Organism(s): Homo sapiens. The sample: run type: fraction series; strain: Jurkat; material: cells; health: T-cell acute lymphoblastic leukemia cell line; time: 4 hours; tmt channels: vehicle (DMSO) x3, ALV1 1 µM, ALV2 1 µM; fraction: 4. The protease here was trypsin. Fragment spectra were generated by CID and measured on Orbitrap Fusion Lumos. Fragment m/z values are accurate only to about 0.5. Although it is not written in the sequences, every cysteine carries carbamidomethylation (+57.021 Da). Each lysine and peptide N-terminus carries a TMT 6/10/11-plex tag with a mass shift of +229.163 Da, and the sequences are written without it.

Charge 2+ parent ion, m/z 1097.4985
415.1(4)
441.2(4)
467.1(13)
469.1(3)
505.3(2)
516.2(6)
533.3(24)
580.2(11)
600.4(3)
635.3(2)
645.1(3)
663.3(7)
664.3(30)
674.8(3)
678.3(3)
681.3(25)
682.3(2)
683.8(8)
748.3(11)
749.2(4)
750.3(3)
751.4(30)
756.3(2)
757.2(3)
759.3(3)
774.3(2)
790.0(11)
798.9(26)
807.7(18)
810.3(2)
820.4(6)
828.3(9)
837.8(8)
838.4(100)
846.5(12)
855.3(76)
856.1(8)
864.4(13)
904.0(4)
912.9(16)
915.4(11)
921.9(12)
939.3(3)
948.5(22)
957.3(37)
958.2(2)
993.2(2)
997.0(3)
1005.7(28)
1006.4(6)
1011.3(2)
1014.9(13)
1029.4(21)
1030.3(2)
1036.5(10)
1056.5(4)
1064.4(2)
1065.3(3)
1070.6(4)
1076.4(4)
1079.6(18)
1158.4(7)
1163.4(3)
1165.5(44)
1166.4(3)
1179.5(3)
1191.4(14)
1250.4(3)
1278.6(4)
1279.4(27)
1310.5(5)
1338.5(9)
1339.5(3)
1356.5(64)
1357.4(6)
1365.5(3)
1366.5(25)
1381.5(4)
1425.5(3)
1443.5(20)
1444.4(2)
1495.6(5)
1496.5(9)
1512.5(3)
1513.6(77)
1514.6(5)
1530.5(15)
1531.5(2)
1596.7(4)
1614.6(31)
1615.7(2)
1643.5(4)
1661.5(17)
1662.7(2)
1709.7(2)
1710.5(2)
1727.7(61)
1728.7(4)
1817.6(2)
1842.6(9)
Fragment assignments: y4 (467.1), y5 +L (580.2), y6 +T (681.3), y7 +F (828.3), y8 +S (915.4), y9 +N (1029.4), y10 +E (1158.4), y12 +PT (1356.5), y13 +S (1443.5), y14 +S (1530.5), y15 +M (1661.5), y17 +GV (1817.6), b3 +M(ox)GV (533.3), b4 +M (664.3), b5 +S (751.4), b6 +S (838.4), b8 +PT (1036.5), b9 +E (1165.5), b10 +N (1279.4), b11 +S (1366.5), b12 +F (1513.6), b13 +T (1614.6), b14 +L (1727.7), b15 +D (1842.6), y6-H2O (663.3), y9-H2O (1011.3), y13-H2O (1425.5), y14-H2O (1512.5), y15-H2O (1643.5), b6-H2O (820.4), b12-H2O (1495.6), b12-NH3 (1496.5), b13-H2O (1596.7), b14-H2O (1709.7), a3 (505.3), y12-H2O or a11 (1338.5), y6 isotope (682.3), y9 isotope (1030.3), b9 isotope (1166.4), y12 isotope (1357.4), y13 isotope (1444.4), b12 isotope (1514.6), y14 isotope (1531.5), b13 isotope (1615.7), y15 isotope (1662.7), b14-H2O isotope (1710.5), b14 isotope (1728.7)
Suggested sequence: M(ox)GVMSSPTENSFTLDADF
Conf.: 0.75
Other candidates: MGVM(ox)SSPTENSFTLDADF (prob. 0.20)
Same sequence; the site is what is uncertain.
From protein: Ribonucleoside-diphosphate reductase subunit M2 (RRM2, P31350) | Location: 372-389 | Protein's organism: Homo sapiens